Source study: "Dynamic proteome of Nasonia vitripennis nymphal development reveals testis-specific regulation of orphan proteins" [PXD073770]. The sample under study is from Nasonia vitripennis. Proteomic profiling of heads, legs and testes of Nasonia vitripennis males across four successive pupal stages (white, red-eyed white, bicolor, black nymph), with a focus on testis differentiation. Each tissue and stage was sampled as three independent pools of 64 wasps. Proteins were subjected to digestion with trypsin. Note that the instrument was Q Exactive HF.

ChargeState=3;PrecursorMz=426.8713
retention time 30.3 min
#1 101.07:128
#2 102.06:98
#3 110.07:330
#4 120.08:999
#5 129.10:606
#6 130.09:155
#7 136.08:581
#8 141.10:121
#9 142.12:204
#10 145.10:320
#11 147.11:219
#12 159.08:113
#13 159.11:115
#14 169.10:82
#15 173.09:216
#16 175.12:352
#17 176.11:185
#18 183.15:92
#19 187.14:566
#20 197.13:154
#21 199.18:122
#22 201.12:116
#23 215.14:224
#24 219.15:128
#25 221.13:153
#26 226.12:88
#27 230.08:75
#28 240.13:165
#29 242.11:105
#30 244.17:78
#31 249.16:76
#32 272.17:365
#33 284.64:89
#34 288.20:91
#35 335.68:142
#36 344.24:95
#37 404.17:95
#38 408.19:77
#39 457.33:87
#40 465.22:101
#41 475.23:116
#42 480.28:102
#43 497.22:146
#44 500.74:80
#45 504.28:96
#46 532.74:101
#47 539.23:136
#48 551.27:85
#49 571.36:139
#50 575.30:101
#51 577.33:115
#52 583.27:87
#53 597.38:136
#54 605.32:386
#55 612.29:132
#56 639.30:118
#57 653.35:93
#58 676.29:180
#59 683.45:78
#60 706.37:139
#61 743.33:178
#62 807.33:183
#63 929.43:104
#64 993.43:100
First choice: ITASVMHMGGM[Oxidation]K (good); alternatively ITASVMHM[Oxidation]GGMK (speculative)
The peaks do not settle the modification site.
Formula: C52H91N15O16S3
Monoisotopic mass: 1277.5930 Da
Precursor mass error: -0.8 ppm
Precursor neutral mass: 1277.592 Da
Stretches of unproven order: S4-V5, G9-M11
Fragment annotation for the leading candidate:
129.10	y1-H2O
187.14	a2
110.07	immonium H
215.14	b2
147.11	y1
807.33	y7
676.29	y6
743.33	y7-CH4SO
130.09	y1-NH3
197.13	b2-H2O
497.22	y9^2
539.23	y5
612.29	y6-CH4SO
475.23	y5-CH4SO
929.43	y9-CH4SO
465.22	y9-CH4SO^2
532.74	y10^2
993.43	y9
404.17	y7^2
583.27	y11^2
551.27	y11-CH4SO^2
500.74	y10-CH4SO^2
408.19	y4